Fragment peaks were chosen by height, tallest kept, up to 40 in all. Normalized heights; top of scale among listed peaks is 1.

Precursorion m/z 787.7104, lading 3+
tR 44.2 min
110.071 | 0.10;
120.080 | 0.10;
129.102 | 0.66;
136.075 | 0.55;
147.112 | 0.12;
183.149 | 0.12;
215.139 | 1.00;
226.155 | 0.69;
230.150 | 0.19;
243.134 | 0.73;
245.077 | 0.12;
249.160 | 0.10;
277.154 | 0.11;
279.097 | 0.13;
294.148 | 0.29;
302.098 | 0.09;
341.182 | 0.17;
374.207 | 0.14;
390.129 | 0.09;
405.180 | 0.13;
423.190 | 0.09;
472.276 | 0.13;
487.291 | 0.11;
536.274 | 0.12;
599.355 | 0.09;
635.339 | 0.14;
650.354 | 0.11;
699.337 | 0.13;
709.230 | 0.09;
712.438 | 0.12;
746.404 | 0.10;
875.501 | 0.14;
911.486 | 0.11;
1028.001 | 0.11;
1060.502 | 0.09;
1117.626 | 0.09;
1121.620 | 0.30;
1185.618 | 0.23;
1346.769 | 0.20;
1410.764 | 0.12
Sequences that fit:
1. IEYDEDGEPKPIYLYLEM(+15.99)K (strong)
Calculated monoisotopic mass: 2360.1134 Da
Mass error: -1.7 ppm
Cleavages seen: 8 of 18
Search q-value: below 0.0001
Order not fixed by the main ion series: I1-E2, Y3-E8, P9-K10, P11-L14
Annotation:
ion	m/z
a2	215.139
b2	243.134
PK internal	226.155
y1-18	129.102
imm Y	136.075
y9-64	1121.620
y2	294.148
y9	1185.618
y11-64	1346.769
y2-64	230.150
PIY internal	374.207
y5-64	635.339
y5	699.337
YD internal	279.097
y4-64	472.276
y3-18	405.180
y11	1410.764
y1	147.112
PKPIYL internal	712.438
DE internal	245.077
y4	536.274
PIYLY internal	650.354
y7-64	911.486
PIYL internal	487.291
IY internal	277.154
IY-28 internal	249.160
EDG internal	302.098
y3	423.190
PKPIY internal	599.355

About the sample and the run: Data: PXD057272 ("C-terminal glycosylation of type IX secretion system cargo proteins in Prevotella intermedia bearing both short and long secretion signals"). In terms of species, the sample is from Prevotella intermedia ATCC 25611 = DSM 20706. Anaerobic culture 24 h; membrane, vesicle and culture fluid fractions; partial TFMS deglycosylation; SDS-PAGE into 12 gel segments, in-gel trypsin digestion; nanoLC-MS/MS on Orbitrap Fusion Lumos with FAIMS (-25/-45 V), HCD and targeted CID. Enzyme: trypsin. Note that the instrument was Orbitrap Fusion Lumos.